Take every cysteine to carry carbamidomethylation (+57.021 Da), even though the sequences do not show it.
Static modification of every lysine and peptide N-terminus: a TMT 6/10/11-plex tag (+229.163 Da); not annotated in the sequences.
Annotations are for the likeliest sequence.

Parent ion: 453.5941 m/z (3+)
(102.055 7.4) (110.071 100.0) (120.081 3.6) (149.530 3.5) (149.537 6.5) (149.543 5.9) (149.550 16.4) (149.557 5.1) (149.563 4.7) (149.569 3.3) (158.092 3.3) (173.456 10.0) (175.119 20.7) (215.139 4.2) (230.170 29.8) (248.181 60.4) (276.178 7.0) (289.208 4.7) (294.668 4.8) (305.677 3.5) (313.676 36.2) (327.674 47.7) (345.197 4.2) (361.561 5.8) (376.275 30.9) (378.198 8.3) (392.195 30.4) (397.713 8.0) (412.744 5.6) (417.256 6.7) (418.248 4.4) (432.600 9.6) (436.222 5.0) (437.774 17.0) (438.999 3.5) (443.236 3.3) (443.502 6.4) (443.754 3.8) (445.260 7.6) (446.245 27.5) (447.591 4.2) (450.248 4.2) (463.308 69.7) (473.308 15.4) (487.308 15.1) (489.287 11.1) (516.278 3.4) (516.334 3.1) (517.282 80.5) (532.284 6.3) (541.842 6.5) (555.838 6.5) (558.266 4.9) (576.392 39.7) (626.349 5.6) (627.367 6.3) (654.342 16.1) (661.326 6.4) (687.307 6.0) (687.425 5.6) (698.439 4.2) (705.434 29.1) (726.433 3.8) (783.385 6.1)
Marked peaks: 376.275: y1+, 463.308: y2+, 576.392: y3+, 705.434: y4+, 446.245: b2+, 517.282: b3+, 654.342: b4+, 327.674: b4++, 783.385: b5+, 392.195: b5++, 687.425: y4-H2O+, 412.744: y5-H2O++, 289.208: a1+, 418.248: a2+, 489.287: a3+, 626.349: a4+, 447.591: p-H2O+++, 102.055: immonium E, 110.071: immonium H, 230.170: intact tag
Rank 1: SEAHEISK
Confidence in the match: firm
Alternatives: none found
PTMs: only the fixed ones; Elemental formula: C53[13C]8H101N13[15N]2O19; Mass error: -0.2 ppm; Matched intensity: 59%; Backbone bonds with an ion: 6 of 7; Protein: 14-3-3 protein gamma (YWHAG, P61981); Protein positions: 155-162; Taxon: Homo sapiens; Cleavage: one end was not made by the enzyme; Stretches of unproven order: S1-E2

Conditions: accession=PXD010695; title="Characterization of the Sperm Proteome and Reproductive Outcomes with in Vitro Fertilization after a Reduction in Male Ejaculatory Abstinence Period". The sample was sourced from Homo sapiens. Experimental condition: material: sperm from semen; clinical group: normal. enzyme=trypsin. Instrument used: Orbitrap Fusion. Fragmentation used: HCD.